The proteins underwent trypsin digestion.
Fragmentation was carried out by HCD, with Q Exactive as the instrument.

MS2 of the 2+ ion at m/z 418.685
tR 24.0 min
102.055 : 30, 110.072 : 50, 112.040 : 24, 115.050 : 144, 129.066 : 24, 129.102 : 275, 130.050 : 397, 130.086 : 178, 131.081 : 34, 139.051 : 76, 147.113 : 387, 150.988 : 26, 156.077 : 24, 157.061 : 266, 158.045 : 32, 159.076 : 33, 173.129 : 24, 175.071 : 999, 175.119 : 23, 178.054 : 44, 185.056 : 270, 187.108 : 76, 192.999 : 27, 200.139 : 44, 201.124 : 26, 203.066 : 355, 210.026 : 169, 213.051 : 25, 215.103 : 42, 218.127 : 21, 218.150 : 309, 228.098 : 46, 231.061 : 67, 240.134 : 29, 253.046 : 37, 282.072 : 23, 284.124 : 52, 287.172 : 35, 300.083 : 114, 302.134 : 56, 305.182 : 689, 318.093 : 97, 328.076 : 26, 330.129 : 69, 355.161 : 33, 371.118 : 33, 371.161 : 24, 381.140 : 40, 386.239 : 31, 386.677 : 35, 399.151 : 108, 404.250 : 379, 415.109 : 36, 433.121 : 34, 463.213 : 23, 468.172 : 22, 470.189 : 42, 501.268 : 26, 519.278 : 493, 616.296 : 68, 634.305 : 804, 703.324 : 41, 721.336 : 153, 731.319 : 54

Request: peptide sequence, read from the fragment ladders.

Given a precursor m/z of 418.685 and a charge of 2+, the neutral mass equals 835.355 Da.

The y ions, taken from the C-terminus, build up from water plus a proton (19.018):
y1 147.113: +128.095 = K
y2 218.150: +71.037 = A
y3 305.182: +87.032 = S
y4 404.250: +99.068 = V
y5 519.278: +115.028 = D
y6 634.305: +115.027 = D
y7 721.336: +87.031 = S
Final y -> MH+: 115.03 = D

Reading the b ions from the N-terminus, with a proton (1.007) as the start:
b2 203.066: +202.059 = a mass that would fit A + M, or D + S
b3 318.093: +115.027 = D
b4 433.121: +115.028 = D

Record: peptide DSDDVSAK, matched; mass 835.356 Da, calculated.

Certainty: 99%
What each peak is:
* 175.071 = a2
* 634.305 = y6
* 305.182 = y3
* 519.278 = y5
* 147.113 = y1
* 404.250 = y4
* 203.066 = b2
* 218.150 = y2
* 129.102 = y1-H2O
* 185.056 = b2-H2O
* 130.086 = y1-NH3
* 721.336 = y7
* 300.083 = b3-H2O
* 318.093 = b3
* 187.108 = internal-VS
* 330.129 = internal-DDV
* 616.296 = y6-H2O
* 231.061 = internal-DD
* 302.134 = internal-DVS
* 284.124 = internal-DVS-H2O
* 200.139 = y2-H2O
* 215.103 = internal-DV
* 703.324 = y7-H2O
* 415.109 = b4-H2O
* 287.172 = y3-H2O
* 131.081 = internal-SA-CO
* 433.121 = b4
* 159.076 = internal-SA
* 386.239 = y4-H2O
* 201.124 = y2-NH3
* 501.268 = y5-H2O